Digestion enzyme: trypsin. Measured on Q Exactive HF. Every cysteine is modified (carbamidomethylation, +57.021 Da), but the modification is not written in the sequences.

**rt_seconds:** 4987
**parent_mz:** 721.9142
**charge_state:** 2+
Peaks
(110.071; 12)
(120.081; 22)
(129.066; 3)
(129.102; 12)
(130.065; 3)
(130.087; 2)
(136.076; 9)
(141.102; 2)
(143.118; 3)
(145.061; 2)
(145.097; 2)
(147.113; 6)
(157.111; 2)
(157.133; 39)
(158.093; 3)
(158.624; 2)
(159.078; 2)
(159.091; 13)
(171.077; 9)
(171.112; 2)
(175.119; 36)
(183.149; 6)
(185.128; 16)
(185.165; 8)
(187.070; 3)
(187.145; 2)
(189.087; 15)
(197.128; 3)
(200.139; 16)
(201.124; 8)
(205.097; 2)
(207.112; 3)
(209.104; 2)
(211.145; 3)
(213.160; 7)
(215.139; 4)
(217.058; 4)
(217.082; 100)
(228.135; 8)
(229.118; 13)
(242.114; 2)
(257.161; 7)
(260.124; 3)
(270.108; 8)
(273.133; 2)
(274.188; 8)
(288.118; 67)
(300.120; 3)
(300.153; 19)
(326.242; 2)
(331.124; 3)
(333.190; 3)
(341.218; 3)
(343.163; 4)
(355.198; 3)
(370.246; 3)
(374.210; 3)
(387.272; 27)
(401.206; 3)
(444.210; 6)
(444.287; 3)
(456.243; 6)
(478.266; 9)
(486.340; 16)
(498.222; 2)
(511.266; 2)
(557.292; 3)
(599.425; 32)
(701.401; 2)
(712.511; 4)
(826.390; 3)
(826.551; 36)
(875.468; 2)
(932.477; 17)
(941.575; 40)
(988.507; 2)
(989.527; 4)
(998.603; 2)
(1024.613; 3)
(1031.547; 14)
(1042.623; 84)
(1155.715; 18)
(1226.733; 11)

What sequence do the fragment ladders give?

In neutral form, the 2+ precursor at m/z 721.9142 has a mass of 1441.814 Da.

The y-ion series, read from the C-terminus, with a start of 19.018 (water plus a proton):
y1 175.119: +156.101 = R
y2 274.188: +99.069 = V
y3 387.272: +113.084 = L/I
y4 486.340: +99.068 = V
y5 599.425: +113.085 = L/I
y6 712.511: +113.086 = L/I
y7 826.551: +114.040 = N
y8 941.575: +115.024 = D
y9 1042.623: +101.048 = T
y10 1155.715: +113.092 = L/I
y11 1226.733: +71.018 = A
Last y -> MH+ (whole peptide): 216.09 = possibly D + T, or E + S

b ladder as read from the N-terminus, with a proton (1.007) as the base:
b2 217.082: +216.075 = possibly D + T, or E + S
b3 288.118: +71.036 = A
b4 401.206: +113.088 = L/I

The steps fix {216.075}ALTDNLLVLVR, where a mass stands for residues that they leave open. I and L are not distinguished.

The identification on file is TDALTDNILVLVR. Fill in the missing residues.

216.075 Da is TD, whose residues add up to 216.075.
Its calculated mass is 1441.814 Da, and the precursor gives 1441.814.

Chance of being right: 99%
Identified fragments: 157.133 int. AL-28; 158.093 y1-17; 159.078 int. DA-28; 175.119 y1; 185.128 int. AL; 185.165 int. LV-28; 187.070 int. DA; 187.145 int. LT-28; 189.087 a2; 197.128 int. LT-18; 200.139 int. NI-28; 213.160 int. LV; 215.139 int. LT; 217.082 b2; 228.135 int. NI; 257.161 y2-17; 260.124 a3; 270.108 b3-18; 274.188 y2; 288.118 b3; 300.153 int. DAL; 326.242 int. ILV; 331.124 int. TDN; 341.218 int. NIL; 343.163 int. DNI; 370.246 y3-17; 387.272 y3; 401.206 b4; 444.210 int. LTDN; 456.243 int. DNIL; 486.340 y4; 599.425 y5; 712.511 y6; 826.390 b8-18; 826.551 y7; 941.575 y8; 1024.613 y9-18; 1042.623 y9; 1155.715 y10; 1226.733 y11